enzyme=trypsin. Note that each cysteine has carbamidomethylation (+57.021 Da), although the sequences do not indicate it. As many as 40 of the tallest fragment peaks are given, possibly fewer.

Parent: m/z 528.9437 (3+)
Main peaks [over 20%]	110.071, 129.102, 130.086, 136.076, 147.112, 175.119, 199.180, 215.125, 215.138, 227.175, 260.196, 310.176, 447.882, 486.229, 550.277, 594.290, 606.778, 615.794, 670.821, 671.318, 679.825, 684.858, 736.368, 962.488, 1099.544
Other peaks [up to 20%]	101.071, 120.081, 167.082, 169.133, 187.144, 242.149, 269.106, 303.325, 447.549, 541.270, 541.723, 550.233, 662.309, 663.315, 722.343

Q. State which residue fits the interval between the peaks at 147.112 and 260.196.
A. The gap comes to 113.084. The residue that fits is leucine or isoleucine (L/I), residue mass 113.084.

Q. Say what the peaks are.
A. 147.112 y1 +K, 260.196 y2 +I, 962.488 y8, 1099.544 y9 +H, 550.277 y9^2, 615.794 y10^2 +M, 679.825 y11^2 +Q, 736.368 y12^2 +L, 227.175 b2 +IL, 663.315 b11^2, 129.102 y1-H2O, 130.086 y1-NH3, 541.270 y9-H2O^2, 670.821 y11-H2O^2, 671.318 y11-NH3^2, 199.180 a2, 242.149 int LQ, 269.106 int MH, 101.071 immonium Q, 110.071 immonium H

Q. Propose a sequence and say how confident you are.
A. {"ILQMHSNSREEIK": "almost certain"}

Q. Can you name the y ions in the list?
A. y1, y2, y8, y9, y10, y11 and y12.

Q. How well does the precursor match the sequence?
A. By calculation the m/z is 528.9436, which means an error of +0.2 ppm.